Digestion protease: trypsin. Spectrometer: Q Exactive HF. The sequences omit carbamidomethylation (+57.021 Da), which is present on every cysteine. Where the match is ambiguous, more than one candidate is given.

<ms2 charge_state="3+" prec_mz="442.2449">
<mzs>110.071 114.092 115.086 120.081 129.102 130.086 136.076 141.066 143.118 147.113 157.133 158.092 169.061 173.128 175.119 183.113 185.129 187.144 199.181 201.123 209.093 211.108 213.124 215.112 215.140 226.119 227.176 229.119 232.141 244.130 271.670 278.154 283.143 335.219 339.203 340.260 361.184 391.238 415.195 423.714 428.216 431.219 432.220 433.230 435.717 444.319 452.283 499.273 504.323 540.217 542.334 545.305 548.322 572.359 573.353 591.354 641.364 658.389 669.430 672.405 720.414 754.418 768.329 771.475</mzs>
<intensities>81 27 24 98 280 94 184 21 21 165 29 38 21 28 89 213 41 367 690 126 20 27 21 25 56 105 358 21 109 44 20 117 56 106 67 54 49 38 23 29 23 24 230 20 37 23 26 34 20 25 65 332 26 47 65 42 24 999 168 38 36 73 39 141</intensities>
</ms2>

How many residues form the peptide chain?
11 residues in total.

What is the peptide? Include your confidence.
EVVDKYSLIMK, probability 99%

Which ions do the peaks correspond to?
147.11 = y1; 278.15 = y2; 391.24 = y3; 504.32 = y4; 591.35 = y5; 754.42 = y6; 499.27 = y8++; 229.12 = b2; 129.10 = y1-H2O; 130.09 = y1-NH3; 211.11 = b2-H2O; 201.12 = a2; 136.08 = Y immonium